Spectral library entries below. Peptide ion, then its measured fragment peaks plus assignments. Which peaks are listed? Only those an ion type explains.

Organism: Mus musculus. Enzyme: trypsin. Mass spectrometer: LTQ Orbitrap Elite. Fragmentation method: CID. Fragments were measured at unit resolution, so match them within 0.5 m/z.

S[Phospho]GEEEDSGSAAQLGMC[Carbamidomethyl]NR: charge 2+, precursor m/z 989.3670
940.63 | 1.00 precursor-H3PO4 2+
637.25 | 0.61 y5
750.27 | 0.41 y6
949.44 | 0.31 y8
932.33 | 0.28 y8-NH3
878.34 | 0.28 y7
1341.42 | 0.17 b13
950.52 | 0.16 y8 isotope
1243.42 | 0.16 b13-H3PO4
638.23 | 0.15 y5 isotope
751.29 | 0.15 y6 isotope
1228.24 | 0.15 b12
449.11 | 0.14 y3
1020.43 | 0.14 y9
1251.58 | 0.13 y12
879.39 | 0.13 y7 isotope
1164.51 | 0.12 y11
1002.36 | 0.11 b11-H3PO4
1366.59 | 0.10 y13
580.16 | 0.10 y4
812.99 | 0.09 y15 2+
1100.35 | 0.09 b11
1021.37 | 0.08 y9 isotope
629.22 | 0.08 b6-H3PO4
1367.61 | 0.08 y13 isotope
1244.43 | 0.07 b13-H3PO4 isotope
1323.36 | 0.07 b13-H2O
1130.32 | 0.06 b12-H3PO4
1107.47 | 0.06 y10
1252.54 | 0.06 y12 isotope
1342.34 | 0.06 b13 isotope
958.35 | 0.06 b9
1495.46 | 0.05 y14
1029.28 | 0.05 b10
1082.33 | 0.05 b11-H2O
ID confidence: 0.98